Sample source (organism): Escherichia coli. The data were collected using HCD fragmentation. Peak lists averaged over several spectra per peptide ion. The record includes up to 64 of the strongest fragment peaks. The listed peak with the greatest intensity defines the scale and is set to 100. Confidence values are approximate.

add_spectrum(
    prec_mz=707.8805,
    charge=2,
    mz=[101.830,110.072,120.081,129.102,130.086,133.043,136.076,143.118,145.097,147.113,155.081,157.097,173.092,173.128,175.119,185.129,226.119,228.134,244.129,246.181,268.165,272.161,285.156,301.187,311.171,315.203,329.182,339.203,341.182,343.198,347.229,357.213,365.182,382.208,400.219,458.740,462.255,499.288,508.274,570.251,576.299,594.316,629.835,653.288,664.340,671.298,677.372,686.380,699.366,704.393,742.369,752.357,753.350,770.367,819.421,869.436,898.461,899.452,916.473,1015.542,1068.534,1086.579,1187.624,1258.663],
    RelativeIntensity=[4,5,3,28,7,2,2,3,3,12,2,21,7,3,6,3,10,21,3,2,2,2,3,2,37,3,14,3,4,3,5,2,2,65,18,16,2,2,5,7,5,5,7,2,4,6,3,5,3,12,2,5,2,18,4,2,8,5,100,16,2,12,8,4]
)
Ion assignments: [(147.113, "y1"), (246.181, "y2"), (347.229, "y3"), (462.255, "y4"), (576.299, "y5"), (704.393, "y6"), (819.421, "y7"), (916.473, "y8"), (458.740, "y8²⁺"), (1015.542, "y9"), (508.274, "y9²⁺"), (1086.579, "y10"), (1187.624, "y11"), (594.316, "y11²⁺"), (1258.663, "y12"), (629.835, "y12²⁺"), (157.097, "b1"), (228.134, "b2"), (329.182, "b3"), (400.219, "b4"), (499.288, "b5"), (1068.534, "b10"), (130.086, "y1-NH3"), (686.380, "y6-H2O"), (898.461, "y8-H2O"), (899.452, "y8-NH3"), (311.171, "b3-H2O"), (382.208, "b4-H2O"), (129.102, "a1"), (301.187, "a3"), (699.366, "prec-NH3²⁺"), (145.097, "internal AT-CO"), (155.081, "internal AT-H2O"), (173.092, "internal AT"), (244.129, "internal DK"), (268.165, "internal AVP"), (272.161, "internal TAV"), (341.182, "internal PDK"), (343.198, "internal ATAV"), (570.251, "internal PDKND"), (671.298, "internal PDKNDT")]
What it could be:
#1 (carb)-IATAVPDKNDTVK: almost certain, 99%
Modifications: carbamylation on the N-terminus; Molecular formula: C60H103N17O22; Source protein: Thiosulfate sulfurtransferase PspE (pspE, P23857); Residues the ladder does not order: none